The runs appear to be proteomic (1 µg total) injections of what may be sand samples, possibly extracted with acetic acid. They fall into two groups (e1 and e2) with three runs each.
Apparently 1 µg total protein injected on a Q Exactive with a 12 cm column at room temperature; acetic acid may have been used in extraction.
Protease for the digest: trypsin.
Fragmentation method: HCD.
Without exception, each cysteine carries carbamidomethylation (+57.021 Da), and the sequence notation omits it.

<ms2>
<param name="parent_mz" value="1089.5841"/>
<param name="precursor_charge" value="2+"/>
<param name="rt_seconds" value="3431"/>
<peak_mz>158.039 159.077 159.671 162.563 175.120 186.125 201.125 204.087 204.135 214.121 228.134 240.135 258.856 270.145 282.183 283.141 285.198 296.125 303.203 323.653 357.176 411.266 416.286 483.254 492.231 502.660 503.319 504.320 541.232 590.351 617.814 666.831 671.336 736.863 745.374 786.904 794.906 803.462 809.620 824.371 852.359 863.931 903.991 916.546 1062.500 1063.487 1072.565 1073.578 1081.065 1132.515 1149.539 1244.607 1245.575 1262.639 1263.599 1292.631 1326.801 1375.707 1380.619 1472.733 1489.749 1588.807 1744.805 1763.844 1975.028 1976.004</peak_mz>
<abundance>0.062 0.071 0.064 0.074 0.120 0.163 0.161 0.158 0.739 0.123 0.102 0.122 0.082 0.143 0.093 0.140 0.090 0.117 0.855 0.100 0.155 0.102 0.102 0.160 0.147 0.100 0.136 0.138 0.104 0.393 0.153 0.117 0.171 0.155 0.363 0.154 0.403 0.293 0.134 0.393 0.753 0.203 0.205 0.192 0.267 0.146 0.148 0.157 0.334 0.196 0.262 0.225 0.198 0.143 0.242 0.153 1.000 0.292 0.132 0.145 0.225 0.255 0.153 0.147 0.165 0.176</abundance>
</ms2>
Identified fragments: 159.077 b2 | 186.125 y2-H2O | 201.125 int LS | 204.135 y2 | 228.134 int IN | 240.135 b3-H2O | 303.203 y3 | 416.286 y4 | 503.319 y5 | 590.351 y6 | 736.863 b14-NH3^2+ | 745.374 b14^2+ | 794.906 b15^2+ | 803.462 y8 | 852.359 b8 | 916.546 y9 | 1062.500 b10 | 1081.065 parent-NH3^2+ | 1149.539 b11 | 1244.607 b12-H2O | 1326.801 y13 | 1375.707 b13 | 1489.749 b14 | 1588.807 b15 | 1975.028 b19
Possible identities:
1. ASVDNNNHPLSIINVSSIVGK (confidence 99%)
Calculated monoisotopic mass: 2177.1440 Da
Precursor mass error: +4.4 ppm
Bonds covered: 12 of 20
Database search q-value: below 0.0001